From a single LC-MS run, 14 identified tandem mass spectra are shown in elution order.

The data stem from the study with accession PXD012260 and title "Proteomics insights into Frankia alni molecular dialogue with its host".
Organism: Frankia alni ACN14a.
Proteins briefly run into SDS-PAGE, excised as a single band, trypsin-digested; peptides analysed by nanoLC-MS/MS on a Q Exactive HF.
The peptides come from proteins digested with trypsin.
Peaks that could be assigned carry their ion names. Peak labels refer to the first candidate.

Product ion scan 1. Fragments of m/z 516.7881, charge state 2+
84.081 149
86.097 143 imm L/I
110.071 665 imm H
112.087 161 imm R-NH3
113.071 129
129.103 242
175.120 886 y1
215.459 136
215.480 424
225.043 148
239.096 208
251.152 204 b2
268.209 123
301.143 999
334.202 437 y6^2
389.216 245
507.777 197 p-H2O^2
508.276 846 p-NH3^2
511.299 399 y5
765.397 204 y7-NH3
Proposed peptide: HLDRPAPAR
P(correct): 99%
Also possible: none found
Error: -0.8 ppm; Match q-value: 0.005; Taxon: Frankia alni

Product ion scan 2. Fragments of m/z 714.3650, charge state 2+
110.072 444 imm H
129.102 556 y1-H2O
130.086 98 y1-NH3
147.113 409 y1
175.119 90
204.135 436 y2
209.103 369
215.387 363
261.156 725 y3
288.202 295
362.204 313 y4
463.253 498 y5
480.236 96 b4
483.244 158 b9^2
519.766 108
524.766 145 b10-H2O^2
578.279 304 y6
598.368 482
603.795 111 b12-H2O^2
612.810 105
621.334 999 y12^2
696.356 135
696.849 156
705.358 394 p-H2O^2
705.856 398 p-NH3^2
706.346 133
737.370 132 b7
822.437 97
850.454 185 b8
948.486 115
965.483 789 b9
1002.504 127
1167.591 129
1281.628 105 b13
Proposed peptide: GEHRGTVIDTTGGK
P(correct): 99%
Also possible: none found
Error: -0.7 ppm; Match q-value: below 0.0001; Taxon: Frankia alni

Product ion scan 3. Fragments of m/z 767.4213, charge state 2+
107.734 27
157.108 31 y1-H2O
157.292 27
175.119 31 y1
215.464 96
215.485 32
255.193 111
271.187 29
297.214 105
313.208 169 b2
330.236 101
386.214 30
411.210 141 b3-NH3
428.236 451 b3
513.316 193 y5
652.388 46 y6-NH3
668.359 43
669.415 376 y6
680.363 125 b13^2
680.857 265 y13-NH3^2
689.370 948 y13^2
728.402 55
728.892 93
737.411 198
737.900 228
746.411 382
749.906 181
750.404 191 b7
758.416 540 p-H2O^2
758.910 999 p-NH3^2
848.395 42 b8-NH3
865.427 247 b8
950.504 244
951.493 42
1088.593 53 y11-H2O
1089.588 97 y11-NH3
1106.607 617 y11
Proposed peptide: RRDPGPADRPLAGR
P(correct): 99%
Also possible: none found
Error: -0.2 ppm; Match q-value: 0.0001; Taxon: Frankia alni

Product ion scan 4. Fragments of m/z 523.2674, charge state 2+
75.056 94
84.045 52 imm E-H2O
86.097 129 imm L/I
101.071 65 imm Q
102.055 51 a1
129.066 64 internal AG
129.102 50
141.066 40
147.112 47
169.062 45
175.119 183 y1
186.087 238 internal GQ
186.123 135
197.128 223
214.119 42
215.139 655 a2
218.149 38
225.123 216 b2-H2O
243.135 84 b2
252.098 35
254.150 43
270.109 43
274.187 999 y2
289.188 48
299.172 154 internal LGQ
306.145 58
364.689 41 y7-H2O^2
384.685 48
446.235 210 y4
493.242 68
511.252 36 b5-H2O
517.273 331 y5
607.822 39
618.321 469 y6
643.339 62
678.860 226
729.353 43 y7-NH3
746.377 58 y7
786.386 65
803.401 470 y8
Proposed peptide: ELGQTAGDVR
P(correct): 99%
Also possible: none found
Error: +0.2 ppm; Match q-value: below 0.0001; Taxon: Frankia alni

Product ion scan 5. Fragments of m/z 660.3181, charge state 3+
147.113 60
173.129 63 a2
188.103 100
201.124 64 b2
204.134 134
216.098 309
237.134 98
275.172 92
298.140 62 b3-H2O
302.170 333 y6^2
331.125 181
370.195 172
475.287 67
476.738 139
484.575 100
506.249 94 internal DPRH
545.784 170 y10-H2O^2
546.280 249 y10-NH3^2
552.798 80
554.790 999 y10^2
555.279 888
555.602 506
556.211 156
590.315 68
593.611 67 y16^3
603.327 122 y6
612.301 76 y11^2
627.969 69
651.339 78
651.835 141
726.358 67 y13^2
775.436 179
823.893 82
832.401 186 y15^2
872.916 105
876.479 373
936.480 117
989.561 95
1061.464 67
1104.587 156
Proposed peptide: LSDPDLDDPRHDTGRGGR
P(correct): 90%
Also possible: none found
Error: +3.6 ppm; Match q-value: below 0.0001; Taxon: Frankia alni
Probable co-eluting peptide: NTDITGKDSLAGK, 2+, precursor 660.34. Ions: y1 147.113, y2 204.134, b2 216.098, y3 275.172, b3 331.125, y5 475.287, y6 590.315, y9 876.479, y10 989.561, y11 1104.587

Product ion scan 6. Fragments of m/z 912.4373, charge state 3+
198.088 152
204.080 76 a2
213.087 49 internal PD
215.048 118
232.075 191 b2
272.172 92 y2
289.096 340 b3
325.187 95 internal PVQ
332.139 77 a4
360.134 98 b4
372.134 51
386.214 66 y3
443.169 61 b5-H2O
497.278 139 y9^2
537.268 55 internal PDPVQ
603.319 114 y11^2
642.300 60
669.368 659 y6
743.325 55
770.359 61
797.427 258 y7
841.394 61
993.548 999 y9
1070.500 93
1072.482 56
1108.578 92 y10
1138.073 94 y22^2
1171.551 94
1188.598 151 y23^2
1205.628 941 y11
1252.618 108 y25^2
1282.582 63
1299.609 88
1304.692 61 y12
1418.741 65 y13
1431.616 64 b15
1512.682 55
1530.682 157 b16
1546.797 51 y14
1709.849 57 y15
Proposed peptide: AC(cam)GATGTAAGAHYQNVPDPVQPSVNPR
P(correct): 99%
Also possible: none found
Error: +0.7 ppm; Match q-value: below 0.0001; Taxon: Frankia alni

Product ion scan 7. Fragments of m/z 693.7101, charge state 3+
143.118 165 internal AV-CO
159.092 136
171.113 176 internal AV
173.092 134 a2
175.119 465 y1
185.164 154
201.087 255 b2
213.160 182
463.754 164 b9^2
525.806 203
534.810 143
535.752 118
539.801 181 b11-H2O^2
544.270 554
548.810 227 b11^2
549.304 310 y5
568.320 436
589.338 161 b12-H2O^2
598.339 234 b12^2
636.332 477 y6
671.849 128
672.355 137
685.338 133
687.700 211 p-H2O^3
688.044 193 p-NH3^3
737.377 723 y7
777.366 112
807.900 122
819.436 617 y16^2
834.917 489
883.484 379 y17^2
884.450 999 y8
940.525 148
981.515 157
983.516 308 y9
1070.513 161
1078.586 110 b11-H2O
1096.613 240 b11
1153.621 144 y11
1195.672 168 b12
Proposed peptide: EALKGGRVDAVVFTSSSTVR
P(correct): 99%
Also possible: none found
Error: -1.7 ppm; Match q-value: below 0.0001; Taxon: Frankia alni

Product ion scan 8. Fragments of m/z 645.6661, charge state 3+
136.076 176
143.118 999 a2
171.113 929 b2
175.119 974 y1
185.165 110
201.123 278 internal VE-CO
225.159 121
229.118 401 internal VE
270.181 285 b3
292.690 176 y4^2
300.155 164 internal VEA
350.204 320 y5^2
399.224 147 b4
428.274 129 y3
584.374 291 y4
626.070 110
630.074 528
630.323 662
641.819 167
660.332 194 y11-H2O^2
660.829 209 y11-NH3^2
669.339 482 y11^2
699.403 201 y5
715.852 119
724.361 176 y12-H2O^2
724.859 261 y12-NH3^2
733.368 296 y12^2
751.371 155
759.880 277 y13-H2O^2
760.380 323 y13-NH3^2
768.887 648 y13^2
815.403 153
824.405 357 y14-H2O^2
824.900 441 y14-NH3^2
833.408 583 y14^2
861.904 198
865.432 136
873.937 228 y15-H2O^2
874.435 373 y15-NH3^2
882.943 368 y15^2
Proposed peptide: AVVEAQGFTAFDDRPRR
P(correct): 99%
Also possible: none found
Error: +0.3 ppm; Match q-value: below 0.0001; Taxon: Frankia alni

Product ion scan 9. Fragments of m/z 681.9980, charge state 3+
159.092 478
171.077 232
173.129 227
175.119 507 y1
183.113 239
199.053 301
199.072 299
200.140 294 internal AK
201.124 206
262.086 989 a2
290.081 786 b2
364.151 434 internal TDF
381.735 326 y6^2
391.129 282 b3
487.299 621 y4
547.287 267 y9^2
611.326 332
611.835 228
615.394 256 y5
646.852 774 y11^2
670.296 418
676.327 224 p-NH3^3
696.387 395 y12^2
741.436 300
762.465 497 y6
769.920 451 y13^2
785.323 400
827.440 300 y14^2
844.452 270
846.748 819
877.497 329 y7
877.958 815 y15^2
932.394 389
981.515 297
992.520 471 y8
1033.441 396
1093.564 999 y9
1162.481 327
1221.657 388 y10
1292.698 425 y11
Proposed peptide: C(cam)ETDFVAKTDDFKQLAR
P(correct): 99%
Also possible: none found
Error: -0.5 ppm; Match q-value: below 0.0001; Taxon: Frankia alni

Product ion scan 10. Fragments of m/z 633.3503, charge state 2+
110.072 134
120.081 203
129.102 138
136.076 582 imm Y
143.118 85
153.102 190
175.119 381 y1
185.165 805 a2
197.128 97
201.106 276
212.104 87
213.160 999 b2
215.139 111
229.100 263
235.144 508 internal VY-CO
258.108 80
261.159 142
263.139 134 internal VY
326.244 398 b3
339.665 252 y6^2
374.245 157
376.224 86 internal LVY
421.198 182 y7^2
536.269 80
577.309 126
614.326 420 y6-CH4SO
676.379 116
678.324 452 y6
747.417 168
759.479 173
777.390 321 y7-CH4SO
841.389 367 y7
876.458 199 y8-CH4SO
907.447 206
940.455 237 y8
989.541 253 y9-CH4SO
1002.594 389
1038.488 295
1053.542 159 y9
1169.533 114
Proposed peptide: LVLVYPM(ox)TTGR
P(correct): 99%
Also possible: none found
Error: +0.9 ppm; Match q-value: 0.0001; Taxon: Frankia alni

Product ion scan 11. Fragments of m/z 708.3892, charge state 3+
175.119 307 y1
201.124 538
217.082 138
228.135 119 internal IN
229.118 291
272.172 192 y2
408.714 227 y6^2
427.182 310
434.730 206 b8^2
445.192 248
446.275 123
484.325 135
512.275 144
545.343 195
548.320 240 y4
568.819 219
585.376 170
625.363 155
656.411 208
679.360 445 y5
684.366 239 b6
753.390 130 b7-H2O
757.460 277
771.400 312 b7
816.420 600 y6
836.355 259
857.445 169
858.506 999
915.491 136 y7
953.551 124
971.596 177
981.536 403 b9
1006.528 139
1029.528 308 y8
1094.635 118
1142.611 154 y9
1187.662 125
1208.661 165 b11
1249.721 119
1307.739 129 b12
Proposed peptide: LRELGDSPIINVHMIYPR
P(correct): 99%
Also possible: none found
Error: +4.7 ppm; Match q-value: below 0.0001; Taxon: Frankia alni

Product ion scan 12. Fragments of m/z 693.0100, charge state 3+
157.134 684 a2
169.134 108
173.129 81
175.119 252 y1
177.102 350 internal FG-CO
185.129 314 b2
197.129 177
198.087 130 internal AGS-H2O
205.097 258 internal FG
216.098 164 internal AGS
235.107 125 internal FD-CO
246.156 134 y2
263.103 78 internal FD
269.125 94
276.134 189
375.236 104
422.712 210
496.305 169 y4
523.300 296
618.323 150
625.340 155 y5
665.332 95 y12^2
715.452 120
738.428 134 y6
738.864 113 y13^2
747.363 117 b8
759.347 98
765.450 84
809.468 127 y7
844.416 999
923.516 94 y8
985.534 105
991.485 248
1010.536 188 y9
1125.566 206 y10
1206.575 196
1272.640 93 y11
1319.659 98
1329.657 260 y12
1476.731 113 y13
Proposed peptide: AIAGSAEFGFDSNALEHLAR selected as M+1
P(correct): 90%
Also possible: none found

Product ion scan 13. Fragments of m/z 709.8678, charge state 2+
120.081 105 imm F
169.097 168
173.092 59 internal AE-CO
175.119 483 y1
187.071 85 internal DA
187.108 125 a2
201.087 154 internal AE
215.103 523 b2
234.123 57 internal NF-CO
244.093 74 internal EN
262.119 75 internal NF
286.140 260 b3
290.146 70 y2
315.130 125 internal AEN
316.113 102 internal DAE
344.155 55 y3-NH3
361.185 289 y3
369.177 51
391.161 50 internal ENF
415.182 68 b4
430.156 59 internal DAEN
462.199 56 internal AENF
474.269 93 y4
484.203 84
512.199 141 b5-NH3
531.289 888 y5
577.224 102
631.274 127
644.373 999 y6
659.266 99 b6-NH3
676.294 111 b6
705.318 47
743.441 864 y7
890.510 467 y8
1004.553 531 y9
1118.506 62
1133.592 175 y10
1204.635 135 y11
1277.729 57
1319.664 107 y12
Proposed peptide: VDAENFVIGLADR
P(correct): 99%
Also possible: none found
Error: +0.6 ppm; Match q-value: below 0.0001; Taxon: Frankia alni

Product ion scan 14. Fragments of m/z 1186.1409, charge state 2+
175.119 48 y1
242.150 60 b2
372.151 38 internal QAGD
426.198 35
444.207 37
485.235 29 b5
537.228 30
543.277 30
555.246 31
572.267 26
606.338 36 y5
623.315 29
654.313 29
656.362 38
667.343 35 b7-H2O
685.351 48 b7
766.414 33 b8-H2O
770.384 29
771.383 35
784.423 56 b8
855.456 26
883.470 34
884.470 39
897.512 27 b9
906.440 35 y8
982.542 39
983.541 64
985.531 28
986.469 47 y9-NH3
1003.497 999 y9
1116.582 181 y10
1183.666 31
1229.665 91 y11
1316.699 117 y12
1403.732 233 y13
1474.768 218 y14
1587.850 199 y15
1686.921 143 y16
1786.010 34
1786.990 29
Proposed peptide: IQAGDTVVLASSLIPGNENAVFR
P(correct): 90%
Also possible: none found
Error: +5.4 ppm; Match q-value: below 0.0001; Taxon: Frankia alni